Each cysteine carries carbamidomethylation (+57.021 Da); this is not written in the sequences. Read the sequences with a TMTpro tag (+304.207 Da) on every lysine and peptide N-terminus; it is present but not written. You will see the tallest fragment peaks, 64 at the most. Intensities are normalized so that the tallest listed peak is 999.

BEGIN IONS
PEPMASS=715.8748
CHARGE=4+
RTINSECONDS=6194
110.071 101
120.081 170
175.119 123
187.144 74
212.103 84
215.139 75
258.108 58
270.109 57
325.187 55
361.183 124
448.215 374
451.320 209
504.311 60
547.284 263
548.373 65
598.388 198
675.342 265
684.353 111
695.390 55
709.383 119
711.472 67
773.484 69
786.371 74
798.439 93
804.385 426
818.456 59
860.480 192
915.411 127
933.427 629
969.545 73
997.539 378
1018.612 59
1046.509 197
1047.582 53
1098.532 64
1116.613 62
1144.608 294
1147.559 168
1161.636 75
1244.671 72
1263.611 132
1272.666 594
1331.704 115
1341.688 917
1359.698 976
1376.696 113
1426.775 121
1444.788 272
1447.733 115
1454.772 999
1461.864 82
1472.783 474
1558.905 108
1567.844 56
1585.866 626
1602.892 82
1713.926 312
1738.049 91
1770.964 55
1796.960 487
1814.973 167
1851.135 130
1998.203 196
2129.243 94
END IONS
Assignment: QALNEHFQSILQTLEEQVSGER
How sure: 99%
Molecular formula: C117[13C]7H199N33[15N]2O42
Theoretical neutral mass: 2859.4687 Da
Precursor mass error: +0.5 ppm
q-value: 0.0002
Protein: Amyloid beta precursor like protein 1 (Aplp1, A6J9X4)
Stretches of unproven order: Q1-A2, L3-E5, G20-E21
Ions assigned: y1 = 175.119, y3 = 361.183, y4 = 448.215, y5 = 547.284, y6 = 675.342, y7 = 804.385, y8 = 933.427, y9 = 1046.509, y10 = 1147.559, b2 = 504.311, b5 = 860.480, b6 = 997.539, b7 = 1144.608, b8 = 1272.666, b9 = 1359.698, b10 = 1472.783, b11 = 1585.866, b12 = 1713.926, b13 = 1814.973, y7-H2O = 786.371, y8-H2O = 915.411, b9-H2O = 1341.688, b10-H2O = 1454.772, b11-H2O = 1567.844, b13-H2O = 1796.960, a6 = 969.545, a7 = 1116.613, a8 = 1244.671, a9 = 1331.704, a10 = 1444.788, internal TL-CO = 187.144, internal TL = 215.139, internal EQ = 258.108, imm. H = 110.071, imm. F = 120.081

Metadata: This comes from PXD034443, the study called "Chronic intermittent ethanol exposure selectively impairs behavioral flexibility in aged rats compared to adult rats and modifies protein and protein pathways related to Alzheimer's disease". The material is from Rattus norvegicus. Sample details: material: hippocampus; time: young adult (8 weeks old at start); tmt mix: ethanol gavage and water gavage rats; fraction: 9. Cleaved with trypsin. MS/MS acquired on Q Exactive HF.